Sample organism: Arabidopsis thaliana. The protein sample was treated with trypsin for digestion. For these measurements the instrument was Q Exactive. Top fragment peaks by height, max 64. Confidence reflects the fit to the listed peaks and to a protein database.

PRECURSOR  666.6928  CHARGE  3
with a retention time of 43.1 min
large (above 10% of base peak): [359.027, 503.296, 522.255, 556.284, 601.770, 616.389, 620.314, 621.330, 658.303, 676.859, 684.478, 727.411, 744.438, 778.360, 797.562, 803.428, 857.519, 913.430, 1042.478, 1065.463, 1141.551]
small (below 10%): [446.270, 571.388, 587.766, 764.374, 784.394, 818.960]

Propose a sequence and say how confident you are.
TYKEVYEEVLQIGSALR 99%

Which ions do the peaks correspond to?
ion	m/z
y4+	446.270
y5+	503.296
b4+	522.255
y6+	616.389
b5+	621.330
y7-NH3+	727.411
y7+	744.438
b6+	784.394
y14++	803.428
y8+	857.519
b7+	913.430
b8+	1042.478
b9+	1141.551

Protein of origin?
Long chain acyl-CoA synthetase 1 (LACS1, O22898), residues 78 to 94 (other genes whose proteins hold it: 4).

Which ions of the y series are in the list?
y4, y5, y6, y7, y8 and y14.

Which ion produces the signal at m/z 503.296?
Ion y5+ is the peak at m/z 503.296: the last 5 residues (GSALR), charge 1+.

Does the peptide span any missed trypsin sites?
Uncut after K3; total 1.